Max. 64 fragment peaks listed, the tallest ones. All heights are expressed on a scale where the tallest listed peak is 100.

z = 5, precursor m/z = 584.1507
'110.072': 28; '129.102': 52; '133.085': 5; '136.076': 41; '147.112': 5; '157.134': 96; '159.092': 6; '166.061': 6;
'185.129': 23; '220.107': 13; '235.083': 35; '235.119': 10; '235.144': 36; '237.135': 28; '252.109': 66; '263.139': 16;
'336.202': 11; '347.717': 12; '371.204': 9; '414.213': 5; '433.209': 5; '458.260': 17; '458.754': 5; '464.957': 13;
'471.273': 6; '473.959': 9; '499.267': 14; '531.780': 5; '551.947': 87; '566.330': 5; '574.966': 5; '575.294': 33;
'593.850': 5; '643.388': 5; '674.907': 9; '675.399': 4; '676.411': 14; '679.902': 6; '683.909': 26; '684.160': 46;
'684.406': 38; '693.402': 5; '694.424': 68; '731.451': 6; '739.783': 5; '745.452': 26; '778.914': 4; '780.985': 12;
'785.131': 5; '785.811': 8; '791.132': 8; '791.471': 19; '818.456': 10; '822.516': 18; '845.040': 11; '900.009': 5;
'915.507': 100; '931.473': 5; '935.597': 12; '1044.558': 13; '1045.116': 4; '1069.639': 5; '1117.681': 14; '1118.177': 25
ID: ALYVVHPTSFIKVLWNILKPLISHK
Confidence in the match: firm, 99%
Close rivals: none in contention
Mods: none | Elemental formula: C143H226N34O31 | Calculated monoisotopic mass: 2915.7153 Da | Precursor error: +0.6 ppm | Intensity explained: 44% | Bonds covered: 12 of 24 | From protein: Rho GTPase-activating protein 8 (ARHGAP8, P85298) | Location: 138-162 | Protein's organism: Homo sapiens | Precursor neutral mass: 2915.717 Da | Order not shown by the fragments: A1-L2, Y3-V5, P7-I11, W15-I17, P20-I22, S23-H24
Peak assignments: 157.134 = a2 | 694.424 = y6 | 129.102 = y1-H2O | 136.076 = Imm-Y | 110.072 = Imm-H | 745.452 = y19+++ | 1118.177 = y19++ 13C | 185.129 = b2 | 791.471 = y20+++ 13C | 822.516 = y7 | 499.267 = internal YVVH | 676.411 = y6-H2O | 1117.681 = y19++ | 347.717 = y6++ | 780.985 = y13++ | 935.597 = y8 | 845.040 = y14++ | 336.202 = internal VVH | 674.907 = y11++ | 371.204 = y3 | 791.132 = y20+++ | 159.092 = Imm-W | 731.451 = y12++ | 433.209 = internal PTSF | 147.112 = y1 | 414.213 = internal LWN

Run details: The sample was prepared from Homo sapiens. Protein digestion was performed with trypsin. Fragmentation: HCD.